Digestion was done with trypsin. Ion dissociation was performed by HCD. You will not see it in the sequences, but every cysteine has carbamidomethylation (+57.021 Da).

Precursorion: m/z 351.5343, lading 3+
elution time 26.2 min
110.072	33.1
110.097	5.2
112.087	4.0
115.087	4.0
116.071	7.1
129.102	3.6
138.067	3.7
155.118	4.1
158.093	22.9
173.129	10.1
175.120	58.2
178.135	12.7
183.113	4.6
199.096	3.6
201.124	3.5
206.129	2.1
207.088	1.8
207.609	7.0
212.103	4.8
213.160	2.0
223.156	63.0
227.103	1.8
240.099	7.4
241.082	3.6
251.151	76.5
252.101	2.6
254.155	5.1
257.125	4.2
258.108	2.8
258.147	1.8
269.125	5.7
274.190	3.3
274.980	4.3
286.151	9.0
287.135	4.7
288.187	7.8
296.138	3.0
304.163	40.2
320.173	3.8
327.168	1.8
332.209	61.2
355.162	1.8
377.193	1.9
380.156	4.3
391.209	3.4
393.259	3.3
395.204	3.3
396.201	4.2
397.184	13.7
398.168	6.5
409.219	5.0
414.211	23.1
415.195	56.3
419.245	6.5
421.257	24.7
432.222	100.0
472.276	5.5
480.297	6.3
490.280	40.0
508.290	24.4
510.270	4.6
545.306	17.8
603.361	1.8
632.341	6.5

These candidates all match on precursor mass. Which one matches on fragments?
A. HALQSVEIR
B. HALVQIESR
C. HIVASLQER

Option C. Match counts for b and y ions: 1 for A, 3 for B and 8 for C.

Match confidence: 0.99
Peak annotations: 110.072 immonium H | 112.087 immonium R-NH3 | 158.093 y1-NH3 | 173.129 internal SL-CO | 175.120 y1 | 183.113 internal SL-H2O | 201.124 internal SL | 207.609 y3-H2O++ | 213.160 internal IV | 223.156 a2 | 240.099 internal QE-H2O | 251.151 b2 | 258.108 internal QE | 258.147 internal VAS | 286.151 y2-H2O | 287.135 y2-NH3 | 304.163 y2 | 332.209 b3-H2O | 393.259 a4 | 414.211 y3-H2O | 415.195 y3-NH3 | 421.257 b4 | 432.222 y3 | 480.297 a5 | 490.280 b5-H2O | 508.290 b5 | 545.306 y4 | 603.361 b6-H2O | 632.341 y5